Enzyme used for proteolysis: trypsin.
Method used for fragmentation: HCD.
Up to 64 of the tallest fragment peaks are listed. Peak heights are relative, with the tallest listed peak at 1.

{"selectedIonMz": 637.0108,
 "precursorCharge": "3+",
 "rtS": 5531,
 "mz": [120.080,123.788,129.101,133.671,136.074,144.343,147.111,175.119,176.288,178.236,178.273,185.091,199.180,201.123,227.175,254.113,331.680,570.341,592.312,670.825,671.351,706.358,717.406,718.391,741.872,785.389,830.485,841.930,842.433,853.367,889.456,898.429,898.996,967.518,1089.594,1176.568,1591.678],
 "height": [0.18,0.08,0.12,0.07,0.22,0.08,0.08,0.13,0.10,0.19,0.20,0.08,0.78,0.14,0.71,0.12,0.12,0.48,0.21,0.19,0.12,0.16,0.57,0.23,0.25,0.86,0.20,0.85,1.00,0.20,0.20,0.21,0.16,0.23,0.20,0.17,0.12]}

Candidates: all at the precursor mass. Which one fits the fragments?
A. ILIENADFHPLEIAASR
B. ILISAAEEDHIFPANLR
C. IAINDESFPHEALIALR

Option B, ILISAAEEDHIFPANLR. Totals of matched b and y ions: 4 for A, 10 for B and 1 for C.

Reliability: very strong
Fragment assignments: y_15++ isotope = 842.433, y_14++ = 785.389, y_15++ = 841.930, a_2 = 199.180, b_2 = 227.175, y_6 = 717.406, y_5 = 570.341, y_13++ = 741.872, y_7 = 830.485, y_16-H2O++ = 889.456, y_11++ = 670.825, Imm-F = 120.080, y_12++ = 706.358, int IS = 201.123, y_1 = 175.119